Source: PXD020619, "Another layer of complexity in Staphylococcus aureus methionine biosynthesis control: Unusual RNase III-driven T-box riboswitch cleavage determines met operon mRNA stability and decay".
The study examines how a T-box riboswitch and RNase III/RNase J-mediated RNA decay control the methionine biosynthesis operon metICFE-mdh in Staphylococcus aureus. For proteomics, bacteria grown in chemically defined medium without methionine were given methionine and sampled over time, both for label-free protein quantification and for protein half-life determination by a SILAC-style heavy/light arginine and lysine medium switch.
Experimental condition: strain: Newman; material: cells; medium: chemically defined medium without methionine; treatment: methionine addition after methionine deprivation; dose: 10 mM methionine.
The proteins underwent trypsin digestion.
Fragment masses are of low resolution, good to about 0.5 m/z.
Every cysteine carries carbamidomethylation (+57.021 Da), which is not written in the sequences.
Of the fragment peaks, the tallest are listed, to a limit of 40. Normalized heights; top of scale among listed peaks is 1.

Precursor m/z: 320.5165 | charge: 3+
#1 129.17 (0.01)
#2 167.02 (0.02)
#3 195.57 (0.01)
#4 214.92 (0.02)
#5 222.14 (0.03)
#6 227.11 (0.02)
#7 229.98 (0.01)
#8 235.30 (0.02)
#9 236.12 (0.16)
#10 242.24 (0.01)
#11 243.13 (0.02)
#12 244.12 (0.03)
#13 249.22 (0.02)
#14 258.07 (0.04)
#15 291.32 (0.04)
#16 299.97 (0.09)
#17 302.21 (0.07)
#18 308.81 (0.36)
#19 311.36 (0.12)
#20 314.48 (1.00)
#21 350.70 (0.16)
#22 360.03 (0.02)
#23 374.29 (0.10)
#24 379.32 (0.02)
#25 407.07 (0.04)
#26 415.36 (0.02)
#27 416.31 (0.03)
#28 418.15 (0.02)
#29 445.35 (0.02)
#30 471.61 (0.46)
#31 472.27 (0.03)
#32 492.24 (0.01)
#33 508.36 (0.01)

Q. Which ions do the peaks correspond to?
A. 236.12: y4^2 or b4-H2O^2 | 299.97: y5^2 | 314.48: precursor-H2O^3 | 350.70: y6^2 | 374.29: y3 | 416.31: y7^2 | 471.61: y4

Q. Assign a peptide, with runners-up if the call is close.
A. QMTQPVKK
ID confidence: confident

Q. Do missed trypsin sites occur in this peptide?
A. 1 found, after K7.